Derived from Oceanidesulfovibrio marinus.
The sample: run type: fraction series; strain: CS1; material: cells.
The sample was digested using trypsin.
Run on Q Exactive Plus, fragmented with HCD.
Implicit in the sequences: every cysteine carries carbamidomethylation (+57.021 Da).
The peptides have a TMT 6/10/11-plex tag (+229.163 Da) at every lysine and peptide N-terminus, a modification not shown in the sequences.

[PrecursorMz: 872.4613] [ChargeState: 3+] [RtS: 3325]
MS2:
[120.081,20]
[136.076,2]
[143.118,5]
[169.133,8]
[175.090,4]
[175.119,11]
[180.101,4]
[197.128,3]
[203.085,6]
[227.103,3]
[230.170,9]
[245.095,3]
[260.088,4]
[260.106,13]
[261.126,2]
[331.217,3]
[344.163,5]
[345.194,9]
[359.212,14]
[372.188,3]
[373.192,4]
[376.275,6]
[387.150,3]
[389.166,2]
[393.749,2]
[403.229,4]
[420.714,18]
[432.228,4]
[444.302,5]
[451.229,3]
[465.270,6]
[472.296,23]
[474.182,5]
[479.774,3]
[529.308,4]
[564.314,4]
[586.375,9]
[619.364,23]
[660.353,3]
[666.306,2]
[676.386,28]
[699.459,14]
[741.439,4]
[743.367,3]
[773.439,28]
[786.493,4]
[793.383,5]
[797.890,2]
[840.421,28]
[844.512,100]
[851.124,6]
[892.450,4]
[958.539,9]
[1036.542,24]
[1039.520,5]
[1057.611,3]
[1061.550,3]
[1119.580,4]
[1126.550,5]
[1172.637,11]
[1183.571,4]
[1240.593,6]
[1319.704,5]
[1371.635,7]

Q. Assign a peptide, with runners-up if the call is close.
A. TAALLSGDVDFIM(ox)PVPPQDLDR
Estimated confidence: near certain

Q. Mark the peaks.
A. y7 840.421, y9 1036.542, immonium F 120.081, y7²⁺ 420.714, b5 699.459, b10 1172.637, y1 175.119, whole tag 230.170, b8 958.539, b4 586.375, prec-CH4SO³⁺ 851.124, internal M(ox)PV 344.163, b11 1319.704, internal SGD 260.088, b6 786.493, y3 403.229, y10-CH4SO 1119.580, y10 1183.571, y6 743.367, b9 1057.611, b1 331.217, internal GDVD 387.150, y6²⁺ 372.188, internal PPQDLD 666.306

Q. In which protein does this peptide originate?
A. ABC transporter substrate-binding protein (DQK91_19555, A0A6P1ZEQ2), residues 234 to 255.

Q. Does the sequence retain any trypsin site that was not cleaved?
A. No missed sites.

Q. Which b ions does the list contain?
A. b1, b4, b5, b6, b8, b9, b10 and b11.

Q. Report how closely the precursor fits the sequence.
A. +4.0 ppm, based on a calculated m/z of 872.4578.